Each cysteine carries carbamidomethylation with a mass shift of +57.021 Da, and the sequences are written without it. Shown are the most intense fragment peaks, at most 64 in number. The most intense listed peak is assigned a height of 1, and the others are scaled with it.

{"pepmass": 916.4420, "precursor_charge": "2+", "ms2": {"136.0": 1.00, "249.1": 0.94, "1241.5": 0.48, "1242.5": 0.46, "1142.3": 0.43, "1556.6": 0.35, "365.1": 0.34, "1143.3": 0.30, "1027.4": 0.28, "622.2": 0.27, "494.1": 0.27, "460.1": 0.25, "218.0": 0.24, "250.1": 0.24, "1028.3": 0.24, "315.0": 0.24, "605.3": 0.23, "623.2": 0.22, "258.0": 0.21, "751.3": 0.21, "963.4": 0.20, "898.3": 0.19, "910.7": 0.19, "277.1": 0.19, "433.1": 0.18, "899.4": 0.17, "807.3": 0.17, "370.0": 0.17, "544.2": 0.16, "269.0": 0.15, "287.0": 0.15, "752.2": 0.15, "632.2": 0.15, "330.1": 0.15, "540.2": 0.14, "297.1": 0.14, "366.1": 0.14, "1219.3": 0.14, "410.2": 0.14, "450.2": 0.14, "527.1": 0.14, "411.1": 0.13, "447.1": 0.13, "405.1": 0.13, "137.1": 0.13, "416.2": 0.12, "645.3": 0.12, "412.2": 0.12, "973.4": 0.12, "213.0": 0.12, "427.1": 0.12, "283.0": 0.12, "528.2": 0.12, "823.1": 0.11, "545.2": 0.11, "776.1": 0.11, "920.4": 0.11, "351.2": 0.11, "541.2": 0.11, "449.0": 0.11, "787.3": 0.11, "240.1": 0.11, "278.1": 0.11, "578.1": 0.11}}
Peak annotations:
  218.0 y2
  365.1 y3
  494.1 y4
  622.2 y5
  751.3 y6
  898.3 y7
  1027.4 y8
  1142.3 y9
  1241.5 y10
  277.1 b2
  605.3 y5-NH3
  460.1 b5-H2O
  787.3 b8-H2O
  249.1 a2
  450.2 a5
  1143.3 y9 M+1
  1242.5 y10 M+1
Potential peptides:
- YIGGSIVDEFEQEFAK | 99%
PTMs: none | Chemical formula: C84H122N18O28 | Theoretical neutral mass: 1830.8676 Da | Share of listed intensity explained: 40% | Bond coverage: 10 of 15 | Source protein: DegT/DnrJ/EryC1/StrS aminotransferase (Tery_2511, Q111V7) | Location: 33-48 | Taxon: Trichodesmium erythraeum | Measured neutral mass: 1830.869 Da | Order taken from the database: Y1-I2, G3-I6, A15-K16

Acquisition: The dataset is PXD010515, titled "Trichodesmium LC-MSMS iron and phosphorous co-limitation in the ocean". Organism: Trichodesmium erythraeum IMS101. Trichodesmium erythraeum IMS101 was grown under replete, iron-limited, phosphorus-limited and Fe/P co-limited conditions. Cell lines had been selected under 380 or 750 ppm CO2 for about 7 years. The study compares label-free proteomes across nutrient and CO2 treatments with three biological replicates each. Sample conditions: strain: IMS101. Protease for the digest: trypsin. Measured on Orbitrap Fusion. MS2 resolution: low (0.5 m/z tolerance).